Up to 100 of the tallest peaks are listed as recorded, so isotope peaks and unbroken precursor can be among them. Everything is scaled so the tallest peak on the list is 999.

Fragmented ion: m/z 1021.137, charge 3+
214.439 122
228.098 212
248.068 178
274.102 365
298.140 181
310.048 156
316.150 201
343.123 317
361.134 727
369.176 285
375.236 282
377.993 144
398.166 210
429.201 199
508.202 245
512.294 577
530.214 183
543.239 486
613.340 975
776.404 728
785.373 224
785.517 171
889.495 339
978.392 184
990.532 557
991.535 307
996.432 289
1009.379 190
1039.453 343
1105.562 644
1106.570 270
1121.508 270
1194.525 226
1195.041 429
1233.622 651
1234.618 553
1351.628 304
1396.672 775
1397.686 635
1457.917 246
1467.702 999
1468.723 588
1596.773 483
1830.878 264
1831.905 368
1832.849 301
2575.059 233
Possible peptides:
* SSADLSIFYSC[+57.0215]SFEAYQDTLYTHSLR (high)
Modifications: carbamidomethylation on C11
Formula: C136H197N33O46S
Calculated mass: 3060.3811 Da
Intensity explained: 71%
Bond coverage: 15 of 25
Precursor neutral mass: 3060.389 Da
Fragment annotation: y(12)+ 1467.702 | y(5)+ 613.340 | y(11)+ 1396.672 | y(6)+ 776.404 | b(4)+ 361.134 | y(10)+ 1233.622 | y(9)+ 1105.562 | y(11)+ iso1 1397.686 | y(4)+ 512.294 | y(8)+ 990.532 | y(10)+ iso1 1234.618 | b(6)-H2O+ 543.239 | y(13)+ 1596.773 | int SAD 274.102 | y(17)++ 1039.453 | y(7)+ 889.495 | b(4)-H2O+ 343.123 | y(8)+ iso1 991.535 | y(3)+ 375.236 | y(9)+ iso1 1106.570 | y(15)+ 1830.878 | int YQDT 508.202 | y(19)++ 1194.525 | b(3)-H2O+ 228.098 | int DLS 316.150 | int DLS-H2O 298.140 | int SC[+57.0215] 248.068

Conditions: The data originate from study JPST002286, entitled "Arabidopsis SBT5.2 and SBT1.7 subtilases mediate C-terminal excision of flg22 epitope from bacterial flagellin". Recorded for this sample: organism: Arabidopsis thaliana; strain: Columbia; material: native 2D gel piece of submerged culture medium; genotype: wild type; medium: B5 liquid medium with 1% sucrose; extract: in-gel Lys-C/trypsin digest. Digestion protease: trypsin. Mass spectrometer: Q Exactive. Fragmentation method: HCD.